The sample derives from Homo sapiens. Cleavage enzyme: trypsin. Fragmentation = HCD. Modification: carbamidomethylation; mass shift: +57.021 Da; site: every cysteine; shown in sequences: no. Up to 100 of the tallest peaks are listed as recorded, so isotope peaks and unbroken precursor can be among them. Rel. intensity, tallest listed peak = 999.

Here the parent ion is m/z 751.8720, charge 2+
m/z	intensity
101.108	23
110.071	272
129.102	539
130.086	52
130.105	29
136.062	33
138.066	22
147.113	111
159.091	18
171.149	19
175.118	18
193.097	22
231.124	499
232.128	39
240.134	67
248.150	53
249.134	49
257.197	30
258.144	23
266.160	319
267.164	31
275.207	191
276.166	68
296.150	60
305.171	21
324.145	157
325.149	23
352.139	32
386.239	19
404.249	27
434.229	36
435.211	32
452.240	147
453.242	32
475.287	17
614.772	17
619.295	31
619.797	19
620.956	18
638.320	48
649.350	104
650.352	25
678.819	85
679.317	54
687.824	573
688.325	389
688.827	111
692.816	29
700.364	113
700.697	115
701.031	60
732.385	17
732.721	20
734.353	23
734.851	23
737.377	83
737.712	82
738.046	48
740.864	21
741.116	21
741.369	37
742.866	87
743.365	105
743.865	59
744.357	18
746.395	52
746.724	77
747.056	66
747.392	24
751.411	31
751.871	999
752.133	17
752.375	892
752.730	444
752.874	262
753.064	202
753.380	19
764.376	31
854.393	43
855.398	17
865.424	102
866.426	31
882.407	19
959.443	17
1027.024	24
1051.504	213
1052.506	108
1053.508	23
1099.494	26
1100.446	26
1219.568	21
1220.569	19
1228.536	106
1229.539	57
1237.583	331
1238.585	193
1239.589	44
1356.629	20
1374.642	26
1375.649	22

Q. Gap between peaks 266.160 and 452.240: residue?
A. A residue mass of 186.079, that of tryptophan (W), matches the observed gap of 186.080.

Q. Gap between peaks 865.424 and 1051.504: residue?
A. The step is 186.080; tryptophan (W) has residue mass 186.079 and matches it.

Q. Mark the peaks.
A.
y1 +K	147.113
y2 +K	275.207
y3 +E	404.249
y4 +A	475.287
y6 +SS	649.350
y7 +D	764.376
y8 +T	865.424
y9 +W	1051.504
y10 +W	1237.583
y10^2	619.295
y11 +H	1374.642
y11^2	687.824
b2 +KH	266.160
b3 +W	452.240
b4 +W	638.320
b6 +TD	854.393
b9 +SSA	1099.494
b10 +E	1228.536
b10^2	614.772
b11 +K	1356.629
b11^2	678.819
y1-H2O	129.102
y1-NH3	130.086
y2-H2O	257.197
y3-H2O	386.239
y10-H2O	1219.568
b2-H2O	248.150
b2-NH3	249.134
b3-H2O	434.229
b3-NH3	435.211
a1	101.108
precursor-H2O^2	742.866
precursor-NH3^2	743.365
precursor^2	751.871
int EK-H2O	240.134
int EK	258.144
int HW-CO	296.150
int HW	324.145
imm(H)	110.071
imm(W)	159.091
y1-H2O 13C	130.105
b2 13C	267.164
int HW 13C	325.149
b3 13C	453.242
y10^2 13C	619.797
y6 13C	650.352
b11^2 13C	679.317
y11^2 13C	688.325
y11^2 13C2	688.827
precursor-NH3^2 13C	743.865
precursor^2 13C	752.375
precursor^2 13C2	752.874
precursor^2 13C3	753.380
b6 13C	855.398
y8 13C	866.426
y9 13C	1052.506
y9 13C2	1053.508
y10-H2O 13C	1220.569
b10 13C	1229.539
y10 13C	1238.585
y10 13C2	1239.589
y11 13C	1375.649

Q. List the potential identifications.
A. KHWWTDSSAEKK
Confidence in the match: 0.99

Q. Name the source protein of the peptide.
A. Collagen alpha-1(III) chain (COL3A1, P02461), residues 1313 to 1324.

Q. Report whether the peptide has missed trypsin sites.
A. After K1 and K11; 2 in total.

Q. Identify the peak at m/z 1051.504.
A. The ion y9 accounts for m/z 1051.504: the last 9 residues (WTDSSAEKK), charge 1+.